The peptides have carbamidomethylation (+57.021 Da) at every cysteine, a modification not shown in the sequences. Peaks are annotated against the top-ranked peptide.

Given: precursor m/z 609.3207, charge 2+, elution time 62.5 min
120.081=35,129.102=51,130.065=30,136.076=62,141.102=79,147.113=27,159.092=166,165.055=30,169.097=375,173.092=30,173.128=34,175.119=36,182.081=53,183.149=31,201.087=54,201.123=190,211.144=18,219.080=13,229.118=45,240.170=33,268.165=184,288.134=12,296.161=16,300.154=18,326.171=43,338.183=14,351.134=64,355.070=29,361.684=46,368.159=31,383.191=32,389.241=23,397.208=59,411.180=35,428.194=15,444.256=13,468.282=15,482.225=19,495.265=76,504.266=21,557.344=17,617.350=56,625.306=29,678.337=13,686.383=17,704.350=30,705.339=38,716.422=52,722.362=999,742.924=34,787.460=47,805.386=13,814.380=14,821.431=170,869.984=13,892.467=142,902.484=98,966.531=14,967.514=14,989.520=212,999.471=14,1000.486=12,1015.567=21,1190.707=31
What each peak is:
136.08: immonium Y
141.10: int(PA-CO)
159.09: immonium W
169.10: int(PA)
175.12: y1
183.15: int(LP-CO)
201.12: a2
211.14: int(LP)
229.12: b2
268.17: int(PAV)
288.13: int(TW)
326.17: b3
338.18: y2
361.68: y5²⁺
397.21: b4
495.27: y8²⁺
625.31: y4
704.35: y5-H2O
705.34: y5-NH3
722.36: y5
821.43: y6
892.47: y7
989.52: y8
Proposed sequence: DLPAVPTWYR
Conf.: 99%
PTMs: none; Calculated monoisotopic mass: 1216.6241 Da; Share of listed intensity explained: 72%; Cleavages seen: 7 of 9; Measured neutral mass: 1216.627 Da; Order not fixed by the main ion series: D1-L2, T7-W8

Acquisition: Protease for the digest: trypsin. Acquisition details: instrument Q Exactive, fragmentation HCD.